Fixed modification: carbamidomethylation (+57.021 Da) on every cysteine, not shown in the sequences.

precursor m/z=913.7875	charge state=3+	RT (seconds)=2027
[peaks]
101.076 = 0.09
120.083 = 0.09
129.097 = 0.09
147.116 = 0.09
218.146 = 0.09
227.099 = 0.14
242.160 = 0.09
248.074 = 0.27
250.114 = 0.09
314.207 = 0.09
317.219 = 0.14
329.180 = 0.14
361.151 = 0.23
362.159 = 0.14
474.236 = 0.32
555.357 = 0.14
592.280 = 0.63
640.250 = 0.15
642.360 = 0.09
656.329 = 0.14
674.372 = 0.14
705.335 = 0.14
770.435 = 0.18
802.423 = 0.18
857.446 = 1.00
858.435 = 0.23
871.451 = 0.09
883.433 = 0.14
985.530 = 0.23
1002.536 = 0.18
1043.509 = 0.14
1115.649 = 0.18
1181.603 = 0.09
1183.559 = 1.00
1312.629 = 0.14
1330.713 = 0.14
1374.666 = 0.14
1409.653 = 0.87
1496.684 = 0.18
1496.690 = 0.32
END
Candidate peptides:
#1 SCLISLQSLLQSPEPNDPQDAEVAK, near certain
Mods: only the fixed ones
Molecular formula: C116H191N31O43S
Calculated mass: 2738.3433 Da
Mass error: -1.0 ppm
Explained intensity: 66%
Residues the ladder does not order: S1-C2, S5-Q7, S8-L9, L10-Q11, P13-E14, P15-D17, P18-E22
Fragment annotation:
147.116,y1
218.146,y2
248.074,b2
314.207,int(LIS)
317.219,y3
329.180,int(SLQ)
361.151,b3
474.236,b4
592.280,y11 2+
705.335,y13 2+
802.423,b7
857.446,y8
871.451,b8-H2O
1002.536,b9
1181.603,y22-NH3 2+
1183.559,y11
1330.713,b12
1409.653,y13
1496.684,y14

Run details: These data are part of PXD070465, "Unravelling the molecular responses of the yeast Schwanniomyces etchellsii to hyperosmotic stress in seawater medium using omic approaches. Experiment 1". Sample conditions: organism: Schwanniomyces etchellsii; strain: CECT 11406; material: yeast cells. The peptides result from digestion with trypsin. MS used: TripleTOF 6600+.